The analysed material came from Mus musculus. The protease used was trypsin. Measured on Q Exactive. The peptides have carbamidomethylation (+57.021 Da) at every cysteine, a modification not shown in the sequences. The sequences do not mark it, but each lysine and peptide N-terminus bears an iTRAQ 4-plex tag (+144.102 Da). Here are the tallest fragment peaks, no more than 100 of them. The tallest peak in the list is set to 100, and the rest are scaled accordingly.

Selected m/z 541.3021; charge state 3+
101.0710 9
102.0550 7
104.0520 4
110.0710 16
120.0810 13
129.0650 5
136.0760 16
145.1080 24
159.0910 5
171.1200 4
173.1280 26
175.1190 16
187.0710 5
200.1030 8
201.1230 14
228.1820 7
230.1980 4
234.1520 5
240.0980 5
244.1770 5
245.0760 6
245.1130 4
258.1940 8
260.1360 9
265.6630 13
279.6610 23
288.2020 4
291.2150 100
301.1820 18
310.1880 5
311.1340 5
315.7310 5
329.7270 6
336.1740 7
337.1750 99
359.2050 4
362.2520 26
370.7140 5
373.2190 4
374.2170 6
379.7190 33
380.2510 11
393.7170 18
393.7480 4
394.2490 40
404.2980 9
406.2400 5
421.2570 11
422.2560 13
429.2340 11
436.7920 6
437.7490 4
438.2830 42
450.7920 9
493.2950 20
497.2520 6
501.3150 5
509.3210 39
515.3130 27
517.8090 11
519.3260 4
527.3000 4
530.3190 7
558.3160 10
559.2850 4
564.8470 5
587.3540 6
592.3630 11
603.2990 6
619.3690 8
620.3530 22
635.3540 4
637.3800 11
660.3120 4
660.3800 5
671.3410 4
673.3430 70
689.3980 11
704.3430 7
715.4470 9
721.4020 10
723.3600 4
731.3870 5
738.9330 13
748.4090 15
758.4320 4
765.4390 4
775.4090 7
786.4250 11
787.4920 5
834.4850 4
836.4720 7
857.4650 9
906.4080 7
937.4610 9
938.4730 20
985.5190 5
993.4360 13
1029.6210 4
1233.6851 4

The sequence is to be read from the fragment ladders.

Precursor (3+) at m/z 541.3021: neutral mass 1620.884 Da.

y series (read from the C-terminus; start 19.018, water plus a proton):
y1 291.2150: +272.1972 = K(+144.10)
y2 438.2830: +147.0680 = F
y3 509.3210: +71.0380 = A
y4 637.3800: +128.0590 = Q
y5 765.4390: +128.0590 = Q
y6 836.4720: +71.0330 = A
Between the last y ion and the whole peptide (MH+): 785.42 = residues left unassigned

Reading the b ions from the N-terminus, with a proton (1.007) as the start:
b1 258.1940: +257.1867 = L/I with the terminal +144.10
b2 421.2570: +163.0630 = Y
b3 558.3160: +137.0590 = H
b4 673.3430: +115.0270 = D
b5 786.4250: +113.0820 = L/I
b6 857.4650: +71.0400 = A
b7 985.5190: +128.0540 = Q

The peptide comes out as LYHDIAQQAFK, calculated mass 1620.887 Da. The steps do not tell L from I, so the letters chosen there are not shown by the ladders.

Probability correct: 0.99
Annotated peaks:
  291.2150 y1
  438.2830 y2
  509.3210 y3
  637.3800 y4
  765.4390 y5
  836.4720 y6
  258.1940 b1
  421.2570 b2
  558.3160 b3
  279.6610 b3(2+)
  673.3430 b4
  337.1750 b4(2+)
  786.4250 b5
  393.7170 b5(2+)
  857.4650 b6
  429.2340 b6(2+)
  985.5190 b7
  619.3690 y4-18
  620.3530 y4-17
  748.4090 y5-17
  230.1980 a1
  530.3190 a3
  758.4320 a5
  200.1030 int. AQ
  101.0710 Imm-Q
  110.0710 Imm-H
  120.0810 Imm-F
  136.0760 Imm-Y
  145.1080 tag ion